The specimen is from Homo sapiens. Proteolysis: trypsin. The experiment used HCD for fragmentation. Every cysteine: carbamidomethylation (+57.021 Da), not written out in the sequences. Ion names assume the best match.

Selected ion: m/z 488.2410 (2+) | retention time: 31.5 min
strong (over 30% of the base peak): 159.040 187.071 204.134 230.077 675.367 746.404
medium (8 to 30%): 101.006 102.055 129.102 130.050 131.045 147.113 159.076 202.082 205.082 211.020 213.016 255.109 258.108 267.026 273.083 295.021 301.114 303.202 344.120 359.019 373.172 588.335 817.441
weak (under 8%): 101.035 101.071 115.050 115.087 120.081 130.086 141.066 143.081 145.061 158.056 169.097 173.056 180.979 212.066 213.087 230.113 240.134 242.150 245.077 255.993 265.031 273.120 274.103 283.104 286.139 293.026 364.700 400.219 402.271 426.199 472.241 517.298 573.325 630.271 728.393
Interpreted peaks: Imm-E 102.055; internal-AA-CO 115.087; y1-H2O 129.102; y1-NH3 130.086; a1 131.045; internal-AS-H2O 141.066; internal-AA 143.081; internal-SG 145.061; y1 147.113; b1 159.040; internal-AS 159.076; internal-GE 187.071; a2 202.082; y2 204.134; b2-H2O 212.066; b2 230.077; internal-AAS 230.113; a3 273.120; internal-SGE 274.103; b3-H2O 283.104; internal-GEV 286.139; b3 301.114; y3 303.202; y8-H2O 2+ 364.700; internal-SGEV 373.172; y9-H2O 2+ 400.219; y4 402.271; y6 588.335; y7 675.367; y8-H2O 728.393; y8 746.404; y9 817.441
Top candidate: [Carbamyl]-DAASGEVVGK
Confidence in the match: 99%
Mods: carbamylation on the N-terminus
Share of listed intensity explained: 69%
Protein match: Thimet oligopeptidase (THOP1, P52888)
Order taken from the database: G5-E6